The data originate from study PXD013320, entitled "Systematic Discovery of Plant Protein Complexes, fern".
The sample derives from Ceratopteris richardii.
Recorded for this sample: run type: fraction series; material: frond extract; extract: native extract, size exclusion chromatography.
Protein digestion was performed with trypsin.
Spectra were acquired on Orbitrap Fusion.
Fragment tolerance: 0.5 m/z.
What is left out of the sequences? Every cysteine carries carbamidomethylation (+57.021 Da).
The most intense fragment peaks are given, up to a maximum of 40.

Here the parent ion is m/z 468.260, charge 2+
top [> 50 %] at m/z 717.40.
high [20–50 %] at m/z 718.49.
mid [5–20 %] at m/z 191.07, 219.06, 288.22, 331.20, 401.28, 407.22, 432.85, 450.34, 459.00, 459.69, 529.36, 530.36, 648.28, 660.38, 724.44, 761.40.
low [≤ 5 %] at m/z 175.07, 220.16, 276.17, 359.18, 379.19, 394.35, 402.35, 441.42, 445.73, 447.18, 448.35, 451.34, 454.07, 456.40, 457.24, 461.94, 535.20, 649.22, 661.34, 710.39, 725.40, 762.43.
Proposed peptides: {"AFGMQLLR": 0.99}
Elemental formula: C42H70N12O10S; Share of listed intensity explained: 78%; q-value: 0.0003; Protein: lactoylglutathione lyase (KP509_11G053000, A0A8T2TPW3); Organism: Ceratopteris richardii; Precursor neutral mass: 934.505 Da
Ion assignments:
y1: 175.07
y2: 288.22
y3: 401.28
y4: 529.36
y5: 660.38
y6: 717.40
y6²⁺: 359.18
y7²⁺: 432.85
b2: 219.06
b3: 276.17
b4: 407.22
b5: 535.20
b6: 648.28
b7: 761.40
a2: 191.07
a4: 379.19
y3 iso1: 402.35
y4 iso1: 530.36
b6 iso1: 649.22
y5 iso1: 661.34
y6 iso1: 718.49
b7 iso1: 762.43